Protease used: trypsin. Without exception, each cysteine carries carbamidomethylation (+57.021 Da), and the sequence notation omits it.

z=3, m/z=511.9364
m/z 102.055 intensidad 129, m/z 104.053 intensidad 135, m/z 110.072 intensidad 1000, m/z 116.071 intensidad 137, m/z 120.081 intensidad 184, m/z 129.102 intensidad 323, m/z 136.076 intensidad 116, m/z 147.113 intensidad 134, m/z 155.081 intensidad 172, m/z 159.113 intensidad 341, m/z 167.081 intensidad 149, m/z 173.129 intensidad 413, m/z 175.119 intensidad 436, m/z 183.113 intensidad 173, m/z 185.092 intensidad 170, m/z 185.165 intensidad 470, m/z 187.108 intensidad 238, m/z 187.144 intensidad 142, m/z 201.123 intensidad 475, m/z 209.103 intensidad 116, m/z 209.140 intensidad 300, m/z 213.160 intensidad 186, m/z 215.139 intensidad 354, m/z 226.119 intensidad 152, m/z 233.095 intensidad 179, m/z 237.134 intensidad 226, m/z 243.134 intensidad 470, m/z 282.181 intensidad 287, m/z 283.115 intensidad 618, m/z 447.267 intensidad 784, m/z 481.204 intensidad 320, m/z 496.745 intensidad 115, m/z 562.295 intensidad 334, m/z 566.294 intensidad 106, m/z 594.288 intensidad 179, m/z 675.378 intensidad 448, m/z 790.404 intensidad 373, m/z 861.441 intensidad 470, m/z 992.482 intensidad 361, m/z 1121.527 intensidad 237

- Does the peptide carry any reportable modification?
  None.

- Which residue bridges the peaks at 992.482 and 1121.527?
  The difference is 129.045, which corresponds to glutamate (E), residue mass 129.043.

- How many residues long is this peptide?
  14 amino acid residues.

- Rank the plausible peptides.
  1. LSVIEMADLDGSKR, 99%

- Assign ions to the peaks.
  102.055: imm(E); 104.053: imm(M); 159.113: int(SV-CO); 173.129: a2; 175.119: y1; 183.113: b2-H2O; 185.165: int(VI-CO); 187.108: int(SV); 201.123: b2; 213.160: int(VI); 215.139: int(IE-CO); 243.134: int(IE); 282.181: b3-H2O; 447.267: y4; 496.745: y9++; 562.295: y5; 675.378: y6; 790.404: y7; 861.441: y8; 992.482: y9; 1121.527: y10

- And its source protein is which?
  Pro-epidermal growth factor (Egf, P07522), residues 665 to 678.

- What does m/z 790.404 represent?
  The peak at m/z 790.404 is assigned to y7, which represents the last 7 residues (DLDGSKR), charge 1+.

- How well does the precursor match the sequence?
  From the calculated m/z, 511.9362, an error of +0.3 ppm follows.

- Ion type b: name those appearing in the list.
  b2.